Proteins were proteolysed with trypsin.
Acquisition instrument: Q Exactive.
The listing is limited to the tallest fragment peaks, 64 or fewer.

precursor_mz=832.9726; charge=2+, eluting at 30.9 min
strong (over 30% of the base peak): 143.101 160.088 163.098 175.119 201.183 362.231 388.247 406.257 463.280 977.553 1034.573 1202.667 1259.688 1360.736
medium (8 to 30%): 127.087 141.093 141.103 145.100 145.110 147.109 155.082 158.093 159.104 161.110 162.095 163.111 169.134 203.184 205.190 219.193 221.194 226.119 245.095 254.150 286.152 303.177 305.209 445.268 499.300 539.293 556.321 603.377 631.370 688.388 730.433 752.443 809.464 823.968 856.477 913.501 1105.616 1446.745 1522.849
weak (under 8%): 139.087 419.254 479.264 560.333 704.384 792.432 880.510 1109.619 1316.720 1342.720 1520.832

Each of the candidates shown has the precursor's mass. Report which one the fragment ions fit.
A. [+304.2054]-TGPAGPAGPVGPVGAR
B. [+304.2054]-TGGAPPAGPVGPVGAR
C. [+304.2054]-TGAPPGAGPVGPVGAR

Candidate A.

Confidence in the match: 0.99
Fragment annotation:
| m/z | ion |
|---|---|
| 127.09 | int. GP-CO |
| 155.08 | int. GP |
| 158.09 | y1-NH3 |
| 175.12 | y1 |
| 226.12 | int. GPA |
| 254.15 | int. GPV |
| 286.15 | y3-NH3 |
| 303.18 | y3 |
| 406.26 | b1 |
| 445.27 | b2-H2O |
| 463.28 | b2 |
| 479.26 | int. PAGPVG |
| 499.30 | y5 |
| 539.29 | y6-NH3 |
| 556.32 | y6 |
| 560.33 | b3 |
| 603.38 | a4 |
| 631.37 | b4 |
| 688.39 | b5 |
| 752.44 | y8 |
| 792.43 | y9-NH3 |
| 809.46 | y9 |
| 823.97 | precursor-H2O(2+) |
| 856.48 | b7 |
| 880.51 | y10 |
| 913.50 | b8 |
| 977.55 | y11 |
| 1034.57 | y12 |
| 1105.62 | y13 |
| 1109.62 | b10 |
| 1202.67 | y14 |
| 1259.69 | y15 |